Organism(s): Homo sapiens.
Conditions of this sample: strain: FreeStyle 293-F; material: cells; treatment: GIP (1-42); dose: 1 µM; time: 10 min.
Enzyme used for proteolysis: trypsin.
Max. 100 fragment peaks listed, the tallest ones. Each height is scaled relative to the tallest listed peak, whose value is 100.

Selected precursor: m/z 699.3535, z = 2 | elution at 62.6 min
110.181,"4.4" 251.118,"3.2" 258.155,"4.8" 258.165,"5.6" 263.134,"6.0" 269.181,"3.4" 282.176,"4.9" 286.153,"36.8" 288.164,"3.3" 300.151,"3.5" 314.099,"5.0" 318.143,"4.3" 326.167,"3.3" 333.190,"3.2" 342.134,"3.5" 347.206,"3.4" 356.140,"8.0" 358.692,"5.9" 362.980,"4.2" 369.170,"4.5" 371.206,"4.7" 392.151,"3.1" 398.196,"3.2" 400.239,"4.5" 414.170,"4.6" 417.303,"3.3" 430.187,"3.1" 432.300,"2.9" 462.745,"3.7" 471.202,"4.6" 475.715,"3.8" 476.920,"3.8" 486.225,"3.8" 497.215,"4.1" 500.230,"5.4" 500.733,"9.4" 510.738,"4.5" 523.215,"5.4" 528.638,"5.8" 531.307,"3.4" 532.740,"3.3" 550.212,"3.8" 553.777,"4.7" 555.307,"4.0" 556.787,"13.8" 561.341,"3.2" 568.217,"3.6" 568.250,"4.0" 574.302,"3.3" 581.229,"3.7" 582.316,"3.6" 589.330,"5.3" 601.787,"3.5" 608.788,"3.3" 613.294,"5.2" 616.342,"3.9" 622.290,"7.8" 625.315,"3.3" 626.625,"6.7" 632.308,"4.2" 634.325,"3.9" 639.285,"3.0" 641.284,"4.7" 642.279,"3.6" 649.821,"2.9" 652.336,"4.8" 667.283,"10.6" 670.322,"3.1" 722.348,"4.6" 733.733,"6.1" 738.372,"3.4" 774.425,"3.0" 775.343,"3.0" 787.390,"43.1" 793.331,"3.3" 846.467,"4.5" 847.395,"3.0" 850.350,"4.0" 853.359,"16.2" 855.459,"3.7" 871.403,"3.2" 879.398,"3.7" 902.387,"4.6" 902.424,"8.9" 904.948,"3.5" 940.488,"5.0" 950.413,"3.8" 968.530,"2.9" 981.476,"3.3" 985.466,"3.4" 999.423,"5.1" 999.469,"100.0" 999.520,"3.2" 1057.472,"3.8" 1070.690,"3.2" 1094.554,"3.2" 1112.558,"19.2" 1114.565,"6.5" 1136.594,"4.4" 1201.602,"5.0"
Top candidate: VWIPDPEEVWK, 99%
Elemental formula: C68H96N14O18
Monoisotopic mass: 1396.7027 Da
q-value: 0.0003
Residues whose order the peaks leave open: P6-V9, W10-K11
What each peak is: y8 = 999.469, y6 = 787.390, b2 = 286.153, y9 = 1112.558, y9++ = 556.787, y7 = 902.424, internal-PEE = 356.140, y8++ = 500.230, a2 = 258.155, y8-H2O = 981.476, internal-IPD = 326.167, y2 = 333.190, y9-H2O = 1094.554, y10++ = 649.821